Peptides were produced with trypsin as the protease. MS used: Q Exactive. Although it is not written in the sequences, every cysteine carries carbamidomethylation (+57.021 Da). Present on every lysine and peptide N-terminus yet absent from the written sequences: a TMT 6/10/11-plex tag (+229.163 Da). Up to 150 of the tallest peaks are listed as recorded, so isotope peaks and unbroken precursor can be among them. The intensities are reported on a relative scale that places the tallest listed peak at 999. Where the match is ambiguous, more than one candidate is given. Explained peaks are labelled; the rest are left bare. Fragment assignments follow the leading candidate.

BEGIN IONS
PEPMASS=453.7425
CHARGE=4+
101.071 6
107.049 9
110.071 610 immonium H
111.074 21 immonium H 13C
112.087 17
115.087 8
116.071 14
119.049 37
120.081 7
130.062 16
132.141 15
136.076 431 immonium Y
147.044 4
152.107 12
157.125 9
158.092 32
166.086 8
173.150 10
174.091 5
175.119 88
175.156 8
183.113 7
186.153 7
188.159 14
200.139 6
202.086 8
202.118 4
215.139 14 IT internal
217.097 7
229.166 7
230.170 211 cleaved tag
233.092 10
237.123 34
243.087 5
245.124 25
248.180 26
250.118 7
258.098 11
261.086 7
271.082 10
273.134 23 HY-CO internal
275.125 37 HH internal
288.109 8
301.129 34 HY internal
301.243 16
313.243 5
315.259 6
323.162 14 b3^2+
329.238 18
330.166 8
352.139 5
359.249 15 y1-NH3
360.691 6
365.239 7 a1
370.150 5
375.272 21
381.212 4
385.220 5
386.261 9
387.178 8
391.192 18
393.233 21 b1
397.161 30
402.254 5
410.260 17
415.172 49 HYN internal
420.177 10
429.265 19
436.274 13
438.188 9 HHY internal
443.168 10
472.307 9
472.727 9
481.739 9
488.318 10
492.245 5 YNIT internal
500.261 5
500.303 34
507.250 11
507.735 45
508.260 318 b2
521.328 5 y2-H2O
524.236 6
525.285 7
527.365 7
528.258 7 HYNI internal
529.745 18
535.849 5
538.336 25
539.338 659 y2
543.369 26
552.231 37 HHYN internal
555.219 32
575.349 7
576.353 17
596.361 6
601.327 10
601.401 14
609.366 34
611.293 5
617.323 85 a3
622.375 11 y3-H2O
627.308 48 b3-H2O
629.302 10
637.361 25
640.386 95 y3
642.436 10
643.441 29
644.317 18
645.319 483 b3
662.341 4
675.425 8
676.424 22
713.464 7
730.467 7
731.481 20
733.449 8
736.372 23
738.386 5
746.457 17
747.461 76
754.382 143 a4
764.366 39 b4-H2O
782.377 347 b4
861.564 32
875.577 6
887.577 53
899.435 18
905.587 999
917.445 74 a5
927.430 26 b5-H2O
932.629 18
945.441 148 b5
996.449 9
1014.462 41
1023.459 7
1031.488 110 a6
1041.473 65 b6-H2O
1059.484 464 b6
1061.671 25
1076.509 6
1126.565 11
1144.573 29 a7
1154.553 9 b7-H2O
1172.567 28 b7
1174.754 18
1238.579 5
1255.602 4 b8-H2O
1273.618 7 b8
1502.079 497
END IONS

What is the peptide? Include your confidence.
YDHHYNITYK
Reliability: 99%

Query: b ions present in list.
b1, b2, b3, b4, b5, b6, b7 and b8.

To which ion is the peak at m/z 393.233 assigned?
Identity of m/z 393.233: b1 - the first residue (Y), charge 1+.

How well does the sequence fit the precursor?
We calculate m/z 453.7425, so the error is 0.0 ppm.